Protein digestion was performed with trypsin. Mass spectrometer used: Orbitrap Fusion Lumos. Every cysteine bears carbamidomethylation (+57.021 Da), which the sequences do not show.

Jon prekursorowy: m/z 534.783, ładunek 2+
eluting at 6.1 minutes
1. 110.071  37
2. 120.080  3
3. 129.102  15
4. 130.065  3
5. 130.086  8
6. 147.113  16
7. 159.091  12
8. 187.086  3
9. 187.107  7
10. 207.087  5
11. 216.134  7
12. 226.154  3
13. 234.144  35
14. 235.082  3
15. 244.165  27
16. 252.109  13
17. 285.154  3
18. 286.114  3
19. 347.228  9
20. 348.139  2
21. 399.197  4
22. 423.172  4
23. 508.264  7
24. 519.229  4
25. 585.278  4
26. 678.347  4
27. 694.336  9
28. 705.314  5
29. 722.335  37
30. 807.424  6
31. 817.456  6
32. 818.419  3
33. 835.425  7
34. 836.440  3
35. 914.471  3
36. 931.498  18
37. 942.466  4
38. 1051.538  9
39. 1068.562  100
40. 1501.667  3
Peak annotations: 147.113 is y1, 234.144 is y2, 347.228 is y3, 817.456 is y7, 931.498 is y8, 252.109 is b2, 423.172 is b4, 722.335 is b6, 835.425 is b7, 129.102 is y1-H2O, 130.086 is y1-NH3, 216.134 is y2-H2O, 914.471 is y8-NH3, 235.082 is b2-NH3, 348.139 is b3-H2O, 519.229 is b5-NH3, 705.314 is b6-NH3, 694.336 is a6, 807.424 is a7, 1068.562 is precursor, 285.154 is internal NGI, 286.114 is internal NNG, 399.197 is internal NNGI, 110.071 is H immonium, 159.091 is W immonium
Match: HNNGIWISK
Match confidence: very strong, 99%
Modified residues: none | Elemental formula: C48H73N15O13 | Theoretical neutral mass: 1067.5512 Da | Explained intensity: 81% | Bonds covered: 6 of 8